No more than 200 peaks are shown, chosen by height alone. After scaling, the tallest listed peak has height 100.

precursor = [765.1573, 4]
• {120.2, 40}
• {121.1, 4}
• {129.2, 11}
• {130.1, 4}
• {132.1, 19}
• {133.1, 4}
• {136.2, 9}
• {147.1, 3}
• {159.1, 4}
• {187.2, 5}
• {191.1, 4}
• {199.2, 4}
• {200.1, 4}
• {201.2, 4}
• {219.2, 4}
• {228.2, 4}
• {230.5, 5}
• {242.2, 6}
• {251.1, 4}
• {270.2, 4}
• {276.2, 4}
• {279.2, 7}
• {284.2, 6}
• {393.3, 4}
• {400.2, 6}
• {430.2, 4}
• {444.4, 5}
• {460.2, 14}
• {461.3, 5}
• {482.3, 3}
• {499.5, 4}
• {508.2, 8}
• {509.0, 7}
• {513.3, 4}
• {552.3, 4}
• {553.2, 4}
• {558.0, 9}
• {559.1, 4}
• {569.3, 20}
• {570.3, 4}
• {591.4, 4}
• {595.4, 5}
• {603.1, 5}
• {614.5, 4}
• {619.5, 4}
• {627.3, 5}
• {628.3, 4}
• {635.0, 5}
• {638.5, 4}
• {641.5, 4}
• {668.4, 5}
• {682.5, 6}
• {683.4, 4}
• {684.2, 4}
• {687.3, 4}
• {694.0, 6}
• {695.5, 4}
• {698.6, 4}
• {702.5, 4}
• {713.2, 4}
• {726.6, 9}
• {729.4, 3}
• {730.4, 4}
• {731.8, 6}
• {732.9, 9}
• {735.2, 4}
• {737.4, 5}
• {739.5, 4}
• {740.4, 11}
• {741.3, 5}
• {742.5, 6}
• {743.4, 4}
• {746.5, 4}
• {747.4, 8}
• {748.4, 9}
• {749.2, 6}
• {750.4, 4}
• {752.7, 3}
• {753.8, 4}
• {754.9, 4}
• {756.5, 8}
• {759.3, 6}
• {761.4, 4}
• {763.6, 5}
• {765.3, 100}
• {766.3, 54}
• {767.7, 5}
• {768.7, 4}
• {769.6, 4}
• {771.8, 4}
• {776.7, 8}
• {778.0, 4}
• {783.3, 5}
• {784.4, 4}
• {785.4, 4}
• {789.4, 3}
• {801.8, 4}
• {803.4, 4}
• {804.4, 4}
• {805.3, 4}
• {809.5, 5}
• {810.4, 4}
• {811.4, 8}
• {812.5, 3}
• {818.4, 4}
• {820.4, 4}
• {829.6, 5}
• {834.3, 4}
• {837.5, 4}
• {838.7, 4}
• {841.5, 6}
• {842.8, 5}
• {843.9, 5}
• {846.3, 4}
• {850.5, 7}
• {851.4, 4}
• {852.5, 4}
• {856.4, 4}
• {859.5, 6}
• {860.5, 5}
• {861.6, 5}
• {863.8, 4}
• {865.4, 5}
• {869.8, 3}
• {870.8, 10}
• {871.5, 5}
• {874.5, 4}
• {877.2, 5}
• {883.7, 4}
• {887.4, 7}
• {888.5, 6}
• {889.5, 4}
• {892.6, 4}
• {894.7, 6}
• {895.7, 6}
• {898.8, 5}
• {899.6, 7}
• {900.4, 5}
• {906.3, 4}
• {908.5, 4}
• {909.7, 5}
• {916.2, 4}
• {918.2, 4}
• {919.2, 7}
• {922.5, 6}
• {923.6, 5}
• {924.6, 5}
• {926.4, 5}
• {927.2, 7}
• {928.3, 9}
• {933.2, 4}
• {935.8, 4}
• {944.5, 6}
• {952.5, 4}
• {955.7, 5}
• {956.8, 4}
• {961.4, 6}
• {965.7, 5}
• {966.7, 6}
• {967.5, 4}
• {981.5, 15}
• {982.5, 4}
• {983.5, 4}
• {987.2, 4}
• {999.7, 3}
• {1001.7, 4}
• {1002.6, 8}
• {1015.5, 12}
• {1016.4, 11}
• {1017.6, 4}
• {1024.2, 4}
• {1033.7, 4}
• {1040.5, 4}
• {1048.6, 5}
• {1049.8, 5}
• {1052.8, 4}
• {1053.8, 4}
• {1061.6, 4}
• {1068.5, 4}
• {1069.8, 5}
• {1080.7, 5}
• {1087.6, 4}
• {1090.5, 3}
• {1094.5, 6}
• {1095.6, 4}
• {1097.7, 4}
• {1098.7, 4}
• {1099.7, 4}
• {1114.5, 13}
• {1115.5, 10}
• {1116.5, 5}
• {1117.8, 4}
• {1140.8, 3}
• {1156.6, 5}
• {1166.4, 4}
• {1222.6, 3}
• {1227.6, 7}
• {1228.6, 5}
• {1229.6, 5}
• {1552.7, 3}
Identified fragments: 120.2 immonium F; 132.1 y1; 981.5 y24+++; 1114.5 b9; 1015.5 b8; 740.4 b6; 1115.5 b9 isotope; 887.4 b7; 1227.6 b10; 279.2 y2; 400.2 b3; 741.3 b6 isotope; 1228.6 b10 isotope; 627.3 b5; 513.3 b4; 916.2 y15++; 159.1 immonium W; 1061.6 b17++
Best hit: DFHINLFQVLPWLKEKLQDEDLGFL
Confidence: 95%
Monoisotopic mass: 3056.6011 Da; Mass error: -0.3 ppm; Explained intensity: 14%; Source protein: Complement factor B (CFB, P00751); Species: Homo sapiens; Observed mass: 3056.600 Da

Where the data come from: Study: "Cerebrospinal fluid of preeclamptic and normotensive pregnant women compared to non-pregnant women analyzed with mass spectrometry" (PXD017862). Source species: Homo sapiens. Conditions of this sample: material: cerebrospinal fluid; clinical group: non-pregnant. Proteins were subjected to digestion with trypsin. Which instrument and fragmentation? Orbitrap Fusion Lumos and HCD. Fragment m/z values are accurate only to about 0.5.